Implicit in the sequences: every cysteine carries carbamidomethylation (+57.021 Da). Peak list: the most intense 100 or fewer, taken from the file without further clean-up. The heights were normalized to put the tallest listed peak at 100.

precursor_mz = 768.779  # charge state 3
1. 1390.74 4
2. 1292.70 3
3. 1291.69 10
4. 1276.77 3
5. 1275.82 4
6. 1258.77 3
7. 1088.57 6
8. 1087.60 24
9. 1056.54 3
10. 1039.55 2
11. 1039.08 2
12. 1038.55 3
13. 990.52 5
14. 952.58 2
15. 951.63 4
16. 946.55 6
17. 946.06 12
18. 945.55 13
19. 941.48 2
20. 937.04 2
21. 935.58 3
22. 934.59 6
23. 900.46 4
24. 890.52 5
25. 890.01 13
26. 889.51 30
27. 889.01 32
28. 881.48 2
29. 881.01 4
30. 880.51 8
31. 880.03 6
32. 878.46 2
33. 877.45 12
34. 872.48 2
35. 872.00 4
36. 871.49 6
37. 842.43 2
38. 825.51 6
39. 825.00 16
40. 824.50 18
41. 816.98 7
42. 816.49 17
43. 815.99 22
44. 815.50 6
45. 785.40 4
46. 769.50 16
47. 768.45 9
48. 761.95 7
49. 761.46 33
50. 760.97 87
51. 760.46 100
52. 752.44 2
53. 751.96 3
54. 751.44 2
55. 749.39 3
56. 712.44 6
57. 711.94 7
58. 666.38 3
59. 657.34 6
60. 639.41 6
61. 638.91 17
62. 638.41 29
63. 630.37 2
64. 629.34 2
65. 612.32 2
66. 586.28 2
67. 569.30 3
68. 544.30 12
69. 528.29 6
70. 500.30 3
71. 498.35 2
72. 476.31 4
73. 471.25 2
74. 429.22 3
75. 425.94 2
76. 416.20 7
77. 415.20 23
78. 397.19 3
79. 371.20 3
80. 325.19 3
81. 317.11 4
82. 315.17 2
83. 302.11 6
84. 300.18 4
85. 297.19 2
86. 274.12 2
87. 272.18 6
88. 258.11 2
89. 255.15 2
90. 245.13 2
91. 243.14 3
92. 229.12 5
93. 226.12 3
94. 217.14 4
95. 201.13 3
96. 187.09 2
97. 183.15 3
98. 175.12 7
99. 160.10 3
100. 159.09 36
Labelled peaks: y1 +R = 175.12, y4 +PLL = 498.35, y8 = 951.63, y8(2+) = 476.31, y12 = 1275.82, y12(2+) = 638.41, y13(2+) +F = 711.94, y14(2+) +P = 760.46, y15(2+) +Q = 824.50, y16(2+) +E = 889.01, y17(2+) +L = 945.55, b2 +LD = 229.12, b3 +W = 415.20, b4 +L = 528.29, b5 +E = 657.34, b6 +Q = 785.40, y8-NH3 = 934.59, y12-NH3 = 1258.77, y14-NH3(2+) = 751.96, y15-H2O(2+) = 815.50, y15-NH3(2+) = 815.99, y16-H2O(2+) = 880.03, y16-NH3(2+) = 880.51, y17-NH3(2+) = 937.04, y19-NH3(2+) = 1087.60, b3-H2O = 397.19, a2 = 201.13, a4 = 500.30, a5 = 629.34, internal-PF-CO = 217.14, internal-QP = 226.12, internal-LE = 243.14, internal-PF = 245.13, internal-EQ = 258.11, internal-WL-CO = 272.18, internal-DW-CO = 274.12, internal-WL = 300.18, internal-DW = 302.11, internal-PGAV = 325.19, internal-LEQ = 371.20, internal-WLE = 429.22, immonium W = 159.09, immonium W 13C = 160.10, y12(2+) 13C = 638.91, y12(2+) 13C2 = 639.41, y13(2+) 13C = 712.44, y14(2+) 13C = 760.97, y15-NH3(2+) 13C = 816.49, y15-NH3(2+) 13C2 = 816.98, y15(2+) 13C = 825.00, y15(2+) 13C2 = 825.51, y16-NH3(2+) 13C = 881.01, y16(2+) 13C = 889.51, y16(2+) 13C2 = 890.01, y16(2+) 13C3 = 890.52, y17(2+) 13C = 946.06, y17(2+) 13C2 = 946.55
Potential peptides: {"LDWLEQPFPGAVPSLRPLLR": "99%"}
Formula: C109H170N28O27 | Calculated mass: 2303.2790 Da | Explained intensity: 77% | Backbone bonds with an ion: 10 of 19 | Termini: one end was not made by the enzyme | Residues the ladder does not order: L1-D2, P9-V12, P13-R16, P17-L19

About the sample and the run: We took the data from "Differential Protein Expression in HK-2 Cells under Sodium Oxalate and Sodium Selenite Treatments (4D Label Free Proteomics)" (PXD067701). The sample originates from Homo sapiens. The sample: strain: HK-2; material: cells; treatment: sodium oxalate. Digestion: trypsin. How were the spectra acquired? On Q Exactive, using HCD.